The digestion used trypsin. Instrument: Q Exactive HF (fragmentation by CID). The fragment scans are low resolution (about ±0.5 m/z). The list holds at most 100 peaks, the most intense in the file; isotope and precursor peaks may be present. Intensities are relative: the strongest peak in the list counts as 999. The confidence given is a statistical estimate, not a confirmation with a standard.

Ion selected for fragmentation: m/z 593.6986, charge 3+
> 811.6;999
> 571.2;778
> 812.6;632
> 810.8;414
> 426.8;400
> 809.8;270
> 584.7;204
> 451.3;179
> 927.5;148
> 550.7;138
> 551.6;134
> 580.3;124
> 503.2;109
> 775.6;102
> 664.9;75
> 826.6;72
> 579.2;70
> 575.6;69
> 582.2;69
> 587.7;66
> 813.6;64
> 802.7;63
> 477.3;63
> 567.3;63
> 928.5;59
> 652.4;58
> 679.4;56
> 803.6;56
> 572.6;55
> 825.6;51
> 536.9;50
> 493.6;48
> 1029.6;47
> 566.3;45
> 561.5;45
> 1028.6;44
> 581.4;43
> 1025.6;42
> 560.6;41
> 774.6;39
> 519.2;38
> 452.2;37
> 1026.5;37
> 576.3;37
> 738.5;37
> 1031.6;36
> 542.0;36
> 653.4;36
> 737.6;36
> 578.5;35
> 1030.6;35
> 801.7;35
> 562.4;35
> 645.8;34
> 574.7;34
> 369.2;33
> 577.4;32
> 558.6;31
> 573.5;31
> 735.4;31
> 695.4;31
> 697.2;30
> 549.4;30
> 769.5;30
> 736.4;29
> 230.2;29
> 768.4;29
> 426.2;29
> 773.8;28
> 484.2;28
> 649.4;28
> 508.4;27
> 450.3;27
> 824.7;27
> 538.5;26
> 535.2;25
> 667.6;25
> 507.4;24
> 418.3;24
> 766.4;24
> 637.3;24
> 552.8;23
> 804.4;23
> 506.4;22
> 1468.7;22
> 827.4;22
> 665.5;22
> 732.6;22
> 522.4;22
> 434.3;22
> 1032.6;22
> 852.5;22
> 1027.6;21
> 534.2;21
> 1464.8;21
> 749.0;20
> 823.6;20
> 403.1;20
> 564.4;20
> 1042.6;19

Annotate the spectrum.
451.3 y1, 580.3 y2, 679.4 y3, 826.6 y4, 927.5 y5, 1042.6 y6, 737.6 b1, 852.5 b2, 426.8 b2++, 550.7 b4++, 664.9 b6++, 452.2 y1 iso1, 581.4 y2 iso1, 827.4 y4 iso1, 928.5 y5 iso1

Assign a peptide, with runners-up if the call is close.
(tmtpro)-K(tmtpro)DTFVEK(tmtpro), probability 99%

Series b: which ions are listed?
b1, b2, b4 and b6.